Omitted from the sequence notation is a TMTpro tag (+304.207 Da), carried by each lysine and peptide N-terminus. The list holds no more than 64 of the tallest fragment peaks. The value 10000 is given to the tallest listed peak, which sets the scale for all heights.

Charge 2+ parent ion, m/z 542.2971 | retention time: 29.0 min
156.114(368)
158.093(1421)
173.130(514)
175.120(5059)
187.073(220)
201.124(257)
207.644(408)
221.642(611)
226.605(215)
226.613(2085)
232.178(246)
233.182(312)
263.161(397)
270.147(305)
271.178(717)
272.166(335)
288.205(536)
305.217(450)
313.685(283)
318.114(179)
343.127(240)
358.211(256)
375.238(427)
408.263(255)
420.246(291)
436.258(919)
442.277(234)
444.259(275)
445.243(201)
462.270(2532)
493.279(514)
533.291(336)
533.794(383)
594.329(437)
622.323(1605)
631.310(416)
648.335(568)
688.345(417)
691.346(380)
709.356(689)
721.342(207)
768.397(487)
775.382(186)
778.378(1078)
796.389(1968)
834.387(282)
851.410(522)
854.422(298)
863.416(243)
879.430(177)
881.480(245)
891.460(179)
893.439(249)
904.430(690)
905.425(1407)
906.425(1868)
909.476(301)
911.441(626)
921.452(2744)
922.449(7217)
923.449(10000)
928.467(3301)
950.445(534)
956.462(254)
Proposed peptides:
  MGESSLR	firm
Chemical formula: C38[13C]7H79N11[15N]2O15S | Precursor error: +7.5 ppm | Bond coverage: 6 of 6 | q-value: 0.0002 | Observed mass: 1082.580 Da | Order not fixed by the main ion series: none
Assigned peaks:
156.114(368) <?>
158.093(1421) <y1-NH3>
173.130(514) <?>
175.120(5059) <y1>
187.073(220) <?>
201.124(257) <?>
207.644(408) <?>
221.642(611) <?>
226.605(215) <?>
226.613(2085) <?>
232.178(246) <?>
233.182(312) <?>
263.161(397) <?>
270.147(305) <?>
271.178(717) <y2-NH3>
272.166(335) <?>
288.205(536) <y2>
305.217(450) <cleaved tag>
313.685(283) <?>
318.114(179) <?>
343.127(240) <?>
358.211(256) <y3-NH3>
375.238(427) <y3>
408.263(255) <a1>
420.246(291) <?>
436.258(919) <b1>
442.277(234) <?>
444.259(275) <y4-H2O>
445.243(201) <y4-NH3>
462.270(2532) <y4>
493.279(514) <b2>
533.291(336) <precursor-H2O++>
533.794(383) <precursor-H2O++ M+1>
594.329(437) <a3>
622.323(1605) <b3>
631.310(416) <y6-NH3>
648.335(568) <y6>
688.345(417) <?>
691.346(380) <b4-H2O>
709.356(689) <b4>
721.342(207) <?>
768.397(487) <a5>
775.382(186) <?>
778.378(1078) <b5-H2O>
796.389(1968) <b5>
834.387(282) <?>
851.410(522) <?>
854.422(298) <?>
863.416(243) <?>
879.430(177) <?>
881.480(245) <a6>
891.460(179) <b6-H2O>
893.439(249) <?>
904.430(690) <?>
905.425(1407) <?>
906.425(1868) <?>
909.476(301) <b6>
911.441(626) <?>
921.452(2744) <?>
922.449(7217) <?>
923.449(10000) <?>
928.467(3301) <?>
950.445(534) <?>
956.462(254) <?>

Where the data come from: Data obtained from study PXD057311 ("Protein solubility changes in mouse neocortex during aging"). Sample from Mus musculus. Sample details: run type: fraction series; material: neocortex; fraction: basic pH fraction 54. Proteolysis was carried out with trypsin. The peptide ions were fragmented by HCD; the mass spectrometer was Orbitrap Exploris 480.